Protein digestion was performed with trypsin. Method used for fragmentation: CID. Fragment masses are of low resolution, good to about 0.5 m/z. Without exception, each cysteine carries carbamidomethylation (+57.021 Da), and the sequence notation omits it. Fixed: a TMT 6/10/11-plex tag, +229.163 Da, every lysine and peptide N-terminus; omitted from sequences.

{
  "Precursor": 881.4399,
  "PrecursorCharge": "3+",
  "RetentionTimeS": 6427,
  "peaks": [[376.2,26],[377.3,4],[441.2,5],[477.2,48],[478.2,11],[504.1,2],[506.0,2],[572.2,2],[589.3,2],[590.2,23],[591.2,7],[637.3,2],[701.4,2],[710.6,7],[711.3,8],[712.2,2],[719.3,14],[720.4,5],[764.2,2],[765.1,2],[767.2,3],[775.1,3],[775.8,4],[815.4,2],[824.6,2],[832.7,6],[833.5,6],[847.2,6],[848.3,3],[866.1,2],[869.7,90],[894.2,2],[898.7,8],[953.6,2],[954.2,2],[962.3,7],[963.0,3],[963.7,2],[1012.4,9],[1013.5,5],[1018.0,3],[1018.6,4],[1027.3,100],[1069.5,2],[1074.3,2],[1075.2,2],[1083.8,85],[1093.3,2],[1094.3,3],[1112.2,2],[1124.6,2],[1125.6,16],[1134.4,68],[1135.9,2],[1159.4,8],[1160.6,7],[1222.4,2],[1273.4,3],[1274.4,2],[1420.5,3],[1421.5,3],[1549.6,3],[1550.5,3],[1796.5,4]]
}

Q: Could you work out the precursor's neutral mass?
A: The neutral mass is 2641.298 Da, from (m/z − 1.00728) × 3.

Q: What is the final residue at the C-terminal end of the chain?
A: The residue is lysine (K).

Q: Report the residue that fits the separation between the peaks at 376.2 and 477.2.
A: The gap is 101.0, which matches threonine (T), residue mass 101.0.

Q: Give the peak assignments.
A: y1 at 376.2; y2 at 477.2; y3 at 590.2; y4 at 719.3; y7 at 1093.3; y8 at 1222.4; b6 at 1012.4; b7 at 1159.4; b8 at 1273.4; b9 at 1420.5; b9^2 at 711.3; b10 at 1549.6; b10^2 at 775.8; b11^2 at 832.7; b13^2 at 962.3; b14^2 at 1027.3; b15^2 at 1083.8; b16^2 at 1134.4; b14-18^2 at 1018.0; b15-18^2 at 1074.3; y1 iso1 at 377.3; y2 iso1 at 478.2; y3 iso1 at 591.2; y4 iso1 at 720.4; b6 iso1 at 1013.5; b8 iso1 at 1274.4; b9 iso1 at 1421.5; b10 iso1 at 1550.5

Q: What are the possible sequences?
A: LCFNTFFNFEDMQEITK
P(correct): 99%
Other contenders: n/a